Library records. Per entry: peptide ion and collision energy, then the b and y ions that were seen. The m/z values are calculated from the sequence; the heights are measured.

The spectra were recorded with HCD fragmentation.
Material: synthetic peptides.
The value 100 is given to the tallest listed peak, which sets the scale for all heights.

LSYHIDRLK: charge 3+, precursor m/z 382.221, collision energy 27
[
mz 147.113, RelativeIntensity 3, label y1;
mz 201.123, RelativeIntensity 3, label b2;
mz 208.653, RelativeIntensity 1, label y3^2;
mz 260.197, RelativeIntensity 1, label y2;
mz 266.166, RelativeIntensity 1, label y4^2;
mz 322.708, RelativeIntensity 2, label y5^2;
mz 391.238, RelativeIntensity 78, label y6^2;
mz 416.298, RelativeIntensity 6, label y3;
mz 443.233, RelativeIntensity 2, label b7^2;
mz 472.769, RelativeIntensity 22, label y7^2;
mz 499.775, RelativeIntensity 1, label b8^2;
mz 501.246, RelativeIntensity 3, label b4;
mz 516.285, RelativeIntensity 100, label y8^2;
mz 531.325, RelativeIntensity 17, label y4;
mz 644.409, RelativeIntensity 33, label y5;
mz 781.468, RelativeIntensity 11, label y6;
mz 885.458, RelativeIntensity 1, label b7
]

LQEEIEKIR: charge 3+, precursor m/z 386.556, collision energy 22
[
mz 175.119, RelativeIntensity 3, label y1;
mz 208.653, RelativeIntensity 1, label y3^2;
mz 242.150, RelativeIntensity 17, label b2;
mz 273.174, RelativeIntensity 1, label y4^2;
mz 288.203, RelativeIntensity 5, label y2;
mz 329.716, RelativeIntensity 7, label y5^2;
mz 371.193, RelativeIntensity 1, label b3;
mz 394.237, RelativeIntensity 7, label y6^2;
mz 416.298, RelativeIntensity 9, label y3;
mz 458.759, RelativeIntensity 100, label y7^2;
mz 500.235, RelativeIntensity 3, label b4;
mz 522.788, RelativeIntensity 88, label y8^2;
mz 545.341, RelativeIntensity 10, label y4;
mz 613.319, RelativeIntensity 1, label b5;
mz 658.425, RelativeIntensity 7, label y5;
mz 787.467, RelativeIntensity 5, label y6;
mz 870.457, RelativeIntensity 1, label b7;
mz 916.510, RelativeIntensity 1, label y7
]

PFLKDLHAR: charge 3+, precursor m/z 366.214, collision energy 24
[
mz 175.119, RelativeIntensity 14, label y1;
mz 192.111, RelativeIntensity 48, label y3^2;
mz 245.128, RelativeIntensity 27, label b2;
mz 246.156, RelativeIntensity 39, label y2;
mz 248.653, RelativeIntensity 79, label y4^2;
mz 301.171, RelativeIntensity 6, label b5^2;
mz 306.167, RelativeIntensity 3, label y5^2;
mz 358.213, RelativeIntensity 8, label b3;
mz 370.214, RelativeIntensity 70, label y6^2;
mz 383.215, RelativeIntensity 46, label y3;
mz 426.242, RelativeIntensity 3, label b7^2;
mz 426.756, RelativeIntensity 68, label y7^2;
mz 496.299, RelativeIntensity 32, label y4;
mz 500.290, RelativeIntensity 100, label y8^2;
mz 601.334, RelativeIntensity 18, label b5;
mz 611.326, RelativeIntensity 84, label y5;
mz 739.421, RelativeIntensity 58, label y6;
mz 852.505, RelativeIntensity 3, label y7
]

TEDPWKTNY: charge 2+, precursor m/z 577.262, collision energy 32
[
mz 182.081, RelativeIntensity 29, label y1;
mz 231.098, RelativeIntensity 100, label b2;
mz 296.124, RelativeIntensity 7, label y2;
mz 346.124, RelativeIntensity 53, label b3;
mz 397.172, RelativeIntensity 5, label y3;
mz 404.703, RelativeIntensity 42, label y6^2;
mz 443.177, RelativeIntensity 5, label b4;
mz 462.217, RelativeIntensity 3, label y7^2;
mz 525.267, RelativeIntensity 51, label y4;
mz 629.257, RelativeIntensity 3, label b5;
mz 711.346, RelativeIntensity 25, label y5;
mz 757.352, RelativeIntensity 2, label b6;
mz 808.399, RelativeIntensity 71, label y6;
mz 858.399, RelativeIntensity 5, label b7;
mz 923.426, RelativeIntensity 20, label y7;
mz 972.442, RelativeIntensity 4, label b8;
mz 1052.468, RelativeIntensity 1, label y8
]

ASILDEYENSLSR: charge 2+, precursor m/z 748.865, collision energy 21
[
mz 159.076, RelativeIntensity 4, label b2;
mz 175.119, RelativeIntensity 7, label y1;
mz 262.151, RelativeIntensity 24, label y2;
mz 272.160, RelativeIntensity 51, label b3;
mz 375.235, RelativeIntensity 8, label y3;
mz 385.245, RelativeIntensity 34, label b4;
mz 462.267, RelativeIntensity 12, label y4;
mz 499.233, RelativeIntensity 1, label y8^2;
mz 500.271, RelativeIntensity 18, label b5;
mz 556.746, RelativeIntensity 1, label y9^2;
mz 576.310, RelativeIntensity 24, label y5;
mz 613.288, RelativeIntensity 24, label y10^2;
mz 629.314, RelativeIntensity 14, label b6;
mz 669.830, RelativeIntensity 32, label y11^2;
mz 705.353, RelativeIntensity 40, label y6;
mz 713.346, RelativeIntensity 4, label y12^2;
mz 792.377, RelativeIntensity 9, label b7;
mz 868.416, RelativeIntensity 53, label y7;
mz 921.420, RelativeIntensity 7, label b8;
mz 997.458, RelativeIntensity 37, label y8;
mz 1035.463, RelativeIntensity 4, label b9;
mz 1112.485, RelativeIntensity 100, label y9;
mz 1122.495, RelativeIntensity 4, label b10;
mz 1225.570, RelativeIntensity 46, label y10;
mz 1235.579, RelativeIntensity 4, label b11;
mz 1322.611, RelativeIntensity 2, label b12;
mz 1338.654, RelativeIntensity 3, label y11
]

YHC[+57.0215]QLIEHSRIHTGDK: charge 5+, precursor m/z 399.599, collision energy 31
[
mz 147.113, RelativeIntensity 49, label y1;
mz 262.140, RelativeIntensity 10, label y2;
mz 295.113, RelativeIntensity 3, label b4^2;
mz 301.130, RelativeIntensity 100, label b2;
mz 319.161, RelativeIntensity 21, label y3;
mz 350.853, RelativeIntensity 31, label y9^3;
mz 393.867, RelativeIntensity 22, label y10^3;
mz 420.209, RelativeIntensity 33, label y4;
mz 431.562, RelativeIntensity 25, label y11^3;
mz 457.246, RelativeIntensity 42, label y8^2;
mz 461.160, RelativeIntensity 47, label b3;
mz 525.776, RelativeIntensity 62, label y9^2;
mz 557.268, RelativeIntensity 9, label y5;
mz 589.219, RelativeIntensity 39, label b4;
mz 590.297, RelativeIntensity 43, label y10^2;
mz 646.839, RelativeIntensity 14, label y11^2;
mz 670.352, RelativeIntensity 4, label y6;
mz 702.303, RelativeIntensity 12, label b5;
mz 913.485, RelativeIntensity 10, label y8
]

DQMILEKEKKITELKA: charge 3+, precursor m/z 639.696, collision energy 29
[
mz 218.150, RelativeIntensity 34, label y2;
mz 244.093, RelativeIntensity 100, label b2;
mz 331.234, RelativeIntensity 17, label y3;
mz 375.133, RelativeIntensity 32, label b3;
mz 401.755, RelativeIntensity 5, label y7^2;
mz 465.803, RelativeIntensity 5, label y8^2;
mz 488.217, RelativeIntensity 8, label b4;
mz 561.324, RelativeIntensity 9, label y5;
mz 594.372, RelativeIntensity 8, label y10^2;
mz 622.339, RelativeIntensity 13, label b10^2;
mz 658.893, RelativeIntensity 11, label y11^2;
mz 674.408, RelativeIntensity 8, label y6;
mz 715.435, RelativeIntensity 40, label y12^2;
mz 771.977, RelativeIntensity 44, label y13^2;
mz 793.927, RelativeIntensity 15, label b13^2;
mz 802.503, RelativeIntensity 10, label y7;
mz 837.497, RelativeIntensity 70, label y14^2;
mz 850.469, RelativeIntensity 19, label b14^2;
mz 1059.641, RelativeIntensity 6, label y9
]

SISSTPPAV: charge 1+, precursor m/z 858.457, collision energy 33
[
mz 118.086, RelativeIntensity 1, label y1;
mz 189.123, RelativeIntensity 1, label y2;
mz 201.123, RelativeIntensity 4, label b2;
mz 286.176, RelativeIntensity 19, label y3;
mz 288.155, RelativeIntensity 3, label b3;
mz 383.229, RelativeIntensity 100, label y4;
mz 476.235, RelativeIntensity 1, label b5;
mz 484.277, RelativeIntensity 2, label y5;
mz 573.288, RelativeIntensity 1, label b6;
mz 741.378, RelativeIntensity 1, label b8
]

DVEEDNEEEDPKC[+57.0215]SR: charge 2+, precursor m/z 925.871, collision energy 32
[
mz 215.103, RelativeIntensity 15, label b2;
mz 344.145, RelativeIntensity 10, label b3;
mz 422.182, RelativeIntensity 14, label y3;
mz 632.267, RelativeIntensity 12, label y10^2;
mz 647.329, RelativeIntensity 100, label y5;
mz 689.781, RelativeIntensity 9, label y11^2;
mz 762.356, RelativeIntensity 18, label y6;
mz 818.823, RelativeIntensity 11, label y13^2;
mz 1020.441, RelativeIntensity 13, label y8;
mz 1263.527, RelativeIntensity 14, label y10
]

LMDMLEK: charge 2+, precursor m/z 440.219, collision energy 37
[
mz 147.113, RelativeIntensity 64, label y1;
mz 245.132, RelativeIntensity 32, label b2;
mz 276.155, RelativeIntensity 100, label y2;
mz 360.159, RelativeIntensity 66, label b3;
mz 389.239, RelativeIntensity 64, label y3;
mz 491.199, RelativeIntensity 11, label b4;
mz 520.280, RelativeIntensity 53, label y4;
mz 635.307, RelativeIntensity 71, label y5;
mz 766.347, RelativeIntensity 52, label y6
]

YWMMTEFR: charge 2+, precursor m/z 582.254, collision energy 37
[
mz 175.119, RelativeIntensity 12, label y1;
mz 322.187, RelativeIntensity 22, label y2;
mz 350.150, RelativeIntensity 24, label b2;
mz 451.230, RelativeIntensity 3, label y3;
mz 481.190, RelativeIntensity 2, label b3;
mz 552.278, RelativeIntensity 16, label y4;
mz 683.318, RelativeIntensity 38, label y5;
mz 814.359, RelativeIntensity 100, label y6;
mz 1000.438, RelativeIntensity 13, label y7
]

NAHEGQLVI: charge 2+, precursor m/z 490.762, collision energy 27
[
mz 132.102, RelativeIntensity 20, label y1;
mz 231.170, RelativeIntensity 15, label y2;
mz 319.138, RelativeIntensity 9, label b6^2;
mz 323.146, RelativeIntensity 3, label b3;
mz 375.680, RelativeIntensity 11, label b7^2;
mz 452.189, RelativeIntensity 5, label b4;
mz 637.269, RelativeIntensity 48, label b6;
mz 750.353, RelativeIntensity 100, label b7;
mz 849.421, RelativeIntensity 20, label b8
]

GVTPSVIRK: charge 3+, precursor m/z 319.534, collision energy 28
[
mz 147.113, RelativeIntensity 7, label y1;
mz 157.097, RelativeIntensity 23, label b2;
mz 208.653, RelativeIntensity 1, label y3^2;
mz 258.145, RelativeIntensity 3, label b3;
mz 258.187, RelativeIntensity 1, label y4^2;
mz 301.703, RelativeIntensity 6, label y5^2;
mz 303.214, RelativeIntensity 5, label y2;
mz 350.229, RelativeIntensity 79, label y6^2;
mz 400.753, RelativeIntensity 15, label y7^2;
mz 405.745, RelativeIntensity 5, label b8^2;
mz 416.298, RelativeIntensity 23, label y3;
mz 515.366, RelativeIntensity 25, label y4;
mz 602.398, RelativeIntensity 100, label y5;
mz 699.451, RelativeIntensity 17, label y6;
mz 810.483, RelativeIntensity 1, label b8
]

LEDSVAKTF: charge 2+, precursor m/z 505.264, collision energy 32
[
mz 166.086, RelativeIntensity 23, label y1;
mz 243.134, RelativeIntensity 100, label b2;
mz 267.134, RelativeIntensity 26, label y2;
mz 283.171, RelativeIntensity 3, label y5^2;
mz 326.687, RelativeIntensity 1, label y6^2;
mz 358.161, RelativeIntensity 23, label b3;
mz 395.229, RelativeIntensity 51, label y3;
mz 422.724, RelativeIntensity 1, label b8^2;
mz 445.193, RelativeIntensity 9, label b4;
mz 448.722, RelativeIntensity 1, label y8^2;
mz 466.266, RelativeIntensity 56, label y4;
mz 544.261, RelativeIntensity 3, label b5;
mz 565.334, RelativeIntensity 14, label y5;
mz 615.298, RelativeIntensity 3, label b6;
mz 652.366, RelativeIntensity 25, label y6;
mz 743.393, RelativeIntensity 1, label b7;
mz 767.393, RelativeIntensity 81, label y7;
mz 844.441, RelativeIntensity 7, label b8;
mz 896.436, RelativeIntensity 32, label y8
]